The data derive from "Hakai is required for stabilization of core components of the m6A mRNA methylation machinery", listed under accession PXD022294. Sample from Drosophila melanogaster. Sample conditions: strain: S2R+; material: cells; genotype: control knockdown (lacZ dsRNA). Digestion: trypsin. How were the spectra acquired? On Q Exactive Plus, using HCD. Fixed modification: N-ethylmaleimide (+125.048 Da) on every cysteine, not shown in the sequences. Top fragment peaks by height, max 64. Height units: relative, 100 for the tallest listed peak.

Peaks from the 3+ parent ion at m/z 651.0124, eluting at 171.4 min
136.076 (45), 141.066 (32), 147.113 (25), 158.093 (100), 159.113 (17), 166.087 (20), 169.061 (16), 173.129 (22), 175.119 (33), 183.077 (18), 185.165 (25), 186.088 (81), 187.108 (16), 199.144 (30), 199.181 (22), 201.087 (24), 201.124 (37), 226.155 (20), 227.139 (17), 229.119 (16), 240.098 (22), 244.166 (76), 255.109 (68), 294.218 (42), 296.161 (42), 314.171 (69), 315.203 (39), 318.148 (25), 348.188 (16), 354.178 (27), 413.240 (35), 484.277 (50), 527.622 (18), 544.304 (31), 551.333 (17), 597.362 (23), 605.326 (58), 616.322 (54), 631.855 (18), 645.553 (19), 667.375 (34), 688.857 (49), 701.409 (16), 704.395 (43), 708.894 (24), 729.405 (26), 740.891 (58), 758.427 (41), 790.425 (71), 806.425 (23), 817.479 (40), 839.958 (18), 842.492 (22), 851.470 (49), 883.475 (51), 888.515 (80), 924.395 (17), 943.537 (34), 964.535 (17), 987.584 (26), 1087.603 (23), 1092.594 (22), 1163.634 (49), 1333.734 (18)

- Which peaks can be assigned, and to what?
  136.076: Y immonium, 147.113: y1, 158.093: a2, 169.061: b2-17, 186.088: b2, 226.155: y2-18, 227.139: y2-17, 244.166: y2, 255.109: b3-18, 315.203: y3, 318.148: int. VM[Oxidation]A, 354.178: b4-18, 551.333: y5, 631.855: y11(2+), 667.375: y12(2+), 708.894: y13-64(2+), 740.891: y13(2+), 758.427: y14-64(2+), 790.425: y14(2+), 839.958: y15(2+), 883.475: y16(2+), 964.535: y8, 1092.594: y9, 1163.634: y10, 1333.734: y12

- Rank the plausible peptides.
  NASVVM[Oxidation]AVAQLYHHVAPK (confidence 99%)

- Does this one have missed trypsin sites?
  No missed sites.

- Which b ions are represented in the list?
  b2.